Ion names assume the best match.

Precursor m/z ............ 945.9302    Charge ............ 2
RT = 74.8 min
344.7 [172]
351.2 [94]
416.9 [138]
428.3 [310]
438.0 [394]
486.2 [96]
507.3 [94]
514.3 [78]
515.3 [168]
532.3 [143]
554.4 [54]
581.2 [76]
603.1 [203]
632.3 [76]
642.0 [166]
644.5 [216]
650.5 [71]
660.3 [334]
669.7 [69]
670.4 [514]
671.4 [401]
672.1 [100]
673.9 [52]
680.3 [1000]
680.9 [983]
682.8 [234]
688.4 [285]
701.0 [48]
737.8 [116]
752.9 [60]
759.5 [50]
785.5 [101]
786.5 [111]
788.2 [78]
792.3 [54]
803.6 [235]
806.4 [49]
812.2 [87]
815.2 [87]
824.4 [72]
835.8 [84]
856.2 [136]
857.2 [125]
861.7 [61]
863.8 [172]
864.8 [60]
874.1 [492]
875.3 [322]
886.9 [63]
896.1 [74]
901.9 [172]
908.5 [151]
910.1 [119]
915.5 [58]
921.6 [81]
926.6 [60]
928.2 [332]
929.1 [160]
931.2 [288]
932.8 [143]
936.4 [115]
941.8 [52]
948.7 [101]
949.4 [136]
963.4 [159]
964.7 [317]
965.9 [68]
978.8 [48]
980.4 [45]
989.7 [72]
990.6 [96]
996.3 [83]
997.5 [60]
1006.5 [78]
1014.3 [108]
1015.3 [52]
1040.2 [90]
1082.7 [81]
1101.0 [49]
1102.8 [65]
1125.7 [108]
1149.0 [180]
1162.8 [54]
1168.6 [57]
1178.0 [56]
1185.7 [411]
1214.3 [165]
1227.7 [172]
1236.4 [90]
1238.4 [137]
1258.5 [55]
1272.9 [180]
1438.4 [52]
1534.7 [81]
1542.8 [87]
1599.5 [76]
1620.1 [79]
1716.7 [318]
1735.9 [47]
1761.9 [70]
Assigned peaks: 688.4 (y5); 803.6 (y6); 874.1 (y7); 680.3 (y12^2); 737.8 (y13^2); 416.9 (b4); 532.3 (b5); 603.1 (b6); 660.3 (b7); 1716.7 (b16); 670.4 (y5-18); 785.5 (y6-18); 786.5 (y6-17); 1761.9 (y16-18); 514.3 (b5-18); 515.3 (b5-17); 632.3 (a7)
Leading candidate: (pyro)-QAYADAGLEDADIERDR, 99%
Elemental formula: C78H119N23O32
Error: +3.5 ppm
Bonds covered: 8 of 16
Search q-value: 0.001
Species: Eubacterium maltosivorans
Stretches of unproven order: Q1-A4, L8-D10, I13-D16

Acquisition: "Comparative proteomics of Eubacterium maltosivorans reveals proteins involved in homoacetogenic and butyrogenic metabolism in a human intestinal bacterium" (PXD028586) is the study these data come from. Sample organism: Eubacterium maltosivorans. Enzyme: trypsin. Fragmentation was carried out by CID, with LTQ Orbitrap as the instrument. Fragment tolerance: 0.5 m/z.